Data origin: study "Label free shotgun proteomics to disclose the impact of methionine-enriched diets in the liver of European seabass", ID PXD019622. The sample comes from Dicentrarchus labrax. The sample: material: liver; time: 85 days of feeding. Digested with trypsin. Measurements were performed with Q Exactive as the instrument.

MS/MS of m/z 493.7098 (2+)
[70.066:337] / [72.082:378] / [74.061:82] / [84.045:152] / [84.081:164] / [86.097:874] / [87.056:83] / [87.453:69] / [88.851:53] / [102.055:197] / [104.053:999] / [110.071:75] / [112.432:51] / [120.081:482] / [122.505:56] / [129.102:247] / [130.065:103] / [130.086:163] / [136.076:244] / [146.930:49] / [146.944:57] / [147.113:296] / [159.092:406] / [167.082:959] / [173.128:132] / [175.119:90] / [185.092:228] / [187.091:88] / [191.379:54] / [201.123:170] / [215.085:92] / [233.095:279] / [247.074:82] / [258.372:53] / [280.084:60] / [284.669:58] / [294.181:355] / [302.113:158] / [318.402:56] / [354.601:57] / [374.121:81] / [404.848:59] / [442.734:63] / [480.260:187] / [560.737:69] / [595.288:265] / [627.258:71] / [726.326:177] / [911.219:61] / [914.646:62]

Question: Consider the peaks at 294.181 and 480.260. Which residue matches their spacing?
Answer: The two peaks differ by 186.079; this matches tryptophan (W), residue mass 186.079.

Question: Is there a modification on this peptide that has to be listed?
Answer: Modifications to report: none.

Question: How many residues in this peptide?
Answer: It has 7 residues.

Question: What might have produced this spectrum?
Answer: EMMDWFK (firm)

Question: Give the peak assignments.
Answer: immonium E-H2O at 84.05, immonium K-NH3 at 84.08, a_1 at 102.06, immonium M at 104.05, immonium F at 120.08, y_1-H2O at 129.10, y_1-NH3 at 130.09, y_1 at 147.11, immonium W at 159.09, a_2 at 233.10, internal MD at 247.07, y_2 at 294.18, internal DW at 302.11, b_3-H2O at 374.12, y_3 at 480.26, y_4 at 595.29, y_5 at 726.33